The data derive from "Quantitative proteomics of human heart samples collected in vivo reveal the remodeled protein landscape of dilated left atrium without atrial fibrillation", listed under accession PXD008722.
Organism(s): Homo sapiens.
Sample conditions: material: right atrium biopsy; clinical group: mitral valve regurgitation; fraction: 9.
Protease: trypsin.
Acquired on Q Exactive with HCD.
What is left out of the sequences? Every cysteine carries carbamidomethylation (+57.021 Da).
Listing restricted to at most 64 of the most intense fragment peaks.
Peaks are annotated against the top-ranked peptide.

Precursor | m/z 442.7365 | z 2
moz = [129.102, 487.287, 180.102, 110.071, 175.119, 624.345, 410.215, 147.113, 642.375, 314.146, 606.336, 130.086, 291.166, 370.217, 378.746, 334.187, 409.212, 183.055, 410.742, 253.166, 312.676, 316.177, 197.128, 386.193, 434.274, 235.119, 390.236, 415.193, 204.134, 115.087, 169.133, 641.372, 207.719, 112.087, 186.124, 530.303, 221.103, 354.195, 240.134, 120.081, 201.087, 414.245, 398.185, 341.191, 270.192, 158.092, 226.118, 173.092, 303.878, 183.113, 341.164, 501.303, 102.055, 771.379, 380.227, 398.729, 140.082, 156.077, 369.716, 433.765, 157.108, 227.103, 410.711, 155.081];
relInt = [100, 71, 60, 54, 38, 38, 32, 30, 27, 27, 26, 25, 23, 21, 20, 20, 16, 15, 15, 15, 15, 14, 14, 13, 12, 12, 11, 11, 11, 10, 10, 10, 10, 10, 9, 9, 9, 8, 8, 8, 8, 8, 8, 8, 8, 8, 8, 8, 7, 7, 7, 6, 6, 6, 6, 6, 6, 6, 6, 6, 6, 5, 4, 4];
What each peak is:
110.071 imm(H)
129.102 y1-18
130.086 y1-17
147.113 y1
186.124 y2-18
197.128 b2-64
204.134 y2
291.166 y3
312.676 y6^2
334.187 b3-64
354.195 y7-64^2
386.193 y7^2
390.236 y4
398.185 b3
487.287 y5
606.336 y6-18
624.345 y6
771.379 y7
Best match: IM(+15.99)HPVSGK (99%)
Chemical formula: C38H65N11O11S; Backbone bonds with an ion: 7 of 7; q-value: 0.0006; Source protein: ADP-ribose pyrophosphatase, mitochondrial (NUDT9, Q9BW91); Position in protein: 187-194; Protein's organism: Homo sapiens; Observed mass: 883.458 Da; Residues the ladder does not order: none